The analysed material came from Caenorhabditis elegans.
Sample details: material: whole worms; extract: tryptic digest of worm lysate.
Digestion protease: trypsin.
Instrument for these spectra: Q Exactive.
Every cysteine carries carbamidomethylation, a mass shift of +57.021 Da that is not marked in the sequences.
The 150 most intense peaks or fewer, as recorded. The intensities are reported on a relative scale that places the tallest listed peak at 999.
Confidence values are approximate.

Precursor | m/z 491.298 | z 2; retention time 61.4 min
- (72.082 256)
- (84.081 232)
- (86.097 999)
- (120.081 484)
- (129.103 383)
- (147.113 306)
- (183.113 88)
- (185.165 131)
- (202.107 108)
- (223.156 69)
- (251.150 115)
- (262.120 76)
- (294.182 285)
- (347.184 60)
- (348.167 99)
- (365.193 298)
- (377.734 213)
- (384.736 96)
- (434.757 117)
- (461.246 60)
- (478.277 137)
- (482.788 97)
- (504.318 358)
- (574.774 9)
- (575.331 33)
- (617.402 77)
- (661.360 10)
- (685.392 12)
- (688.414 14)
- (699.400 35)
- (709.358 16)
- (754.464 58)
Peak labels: [(147.113, "y1"), (294.182, "y2"), (504.318, "y4"), (617.402, "y5"), (754.464, "y6"), (377.734, "y6++"), (434.757, "y7++"), (365.193, "b3"), (478.277, "b4"), (575.331, "b5"), (688.414, "b6"), (129.103, "y1-H2O"), (347.184, "b3-H2O"), (348.167, "b3-NH3"), (461.246, "b4-NH3"), (482.788, "prec-NH3++"), (223.156, "int. HI-CO"), (251.150, "int. HI"), (84.081, "imm. K-NH3"), (86.097, "imm. L/I"), (120.081, "imm. F")]
Suggested sequence: LNHIPIFK
Reliability: 99%
Also possible: none
Chemical formula: C48H76N12O10 | Theoretical neutral mass: 980.5807 Da | Matched intensity: 84% | Bonds covered: 7 of 7 | Organism: Caenorhabditis elegans | Measured neutral mass: 980.581 Da | Order not shown by the fragments: none